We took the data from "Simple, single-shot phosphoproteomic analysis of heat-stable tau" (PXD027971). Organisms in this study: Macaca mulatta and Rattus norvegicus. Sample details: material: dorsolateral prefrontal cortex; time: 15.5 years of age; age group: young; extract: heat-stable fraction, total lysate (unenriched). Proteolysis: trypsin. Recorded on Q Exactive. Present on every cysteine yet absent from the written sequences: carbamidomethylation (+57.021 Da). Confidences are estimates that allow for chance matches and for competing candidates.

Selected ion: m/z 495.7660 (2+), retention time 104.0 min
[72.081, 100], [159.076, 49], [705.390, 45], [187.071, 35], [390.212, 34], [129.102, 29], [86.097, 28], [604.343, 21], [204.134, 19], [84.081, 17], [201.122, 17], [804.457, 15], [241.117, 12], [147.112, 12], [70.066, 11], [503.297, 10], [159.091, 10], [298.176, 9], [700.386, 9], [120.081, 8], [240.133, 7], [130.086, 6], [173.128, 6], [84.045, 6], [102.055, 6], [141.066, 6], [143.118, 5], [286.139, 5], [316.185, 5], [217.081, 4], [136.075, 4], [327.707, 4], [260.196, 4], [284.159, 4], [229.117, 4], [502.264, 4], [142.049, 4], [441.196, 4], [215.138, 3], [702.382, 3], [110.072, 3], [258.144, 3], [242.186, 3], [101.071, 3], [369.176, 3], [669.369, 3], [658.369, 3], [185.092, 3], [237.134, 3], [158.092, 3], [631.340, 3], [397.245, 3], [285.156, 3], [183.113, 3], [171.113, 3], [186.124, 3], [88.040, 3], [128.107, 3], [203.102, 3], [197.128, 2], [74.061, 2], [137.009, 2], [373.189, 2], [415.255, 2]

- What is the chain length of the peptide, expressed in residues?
  9 residues.

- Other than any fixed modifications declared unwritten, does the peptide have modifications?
  Yes; deamidation on N1.

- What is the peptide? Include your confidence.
  N[Deamidated]AVTTLWGK, secure

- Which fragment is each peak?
  72.081 is Imm-V, 74.061 is Imm-T, 84.081 is Imm-K-NH3, 86.097 is Imm-L/I, 88.040 is a1, 129.102 is y1-H2O, 130.086 is y1-NH3, 143.118 is int. AV-CO, 147.112 is y1, 159.076 is a2, 159.091 is Imm-W, 171.113 is int. AV, 173.128 is int. VT-CO, 183.113 is int. VT-H2O, 185.092 is int. TT-H2O, 186.124 is y2-H2O, 187.071 is b2, 197.128 is int. TL-H2O, 201.122 is int. VT, 203.102 is int. TT, 204.134 is y2, 215.138 is int. TL, 258.144 is a3, 286.139 is b3, 298.176 is int. TTL-H2O, 316.185 is int. TTL, 369.176 is b4-H2O, 373.189 is y3-NH3, 390.212 is y3, 415.255 is int. VTTL, 502.264 is int. TTLW, 503.297 is y4, 604.343 is y5, 705.390 is y6, 804.457 is y7

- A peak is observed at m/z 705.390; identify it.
  That peak, m/z 705.390, is y6: the last 6 residues (TTLWGK), charge 1+.

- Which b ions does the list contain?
  b2 and b3.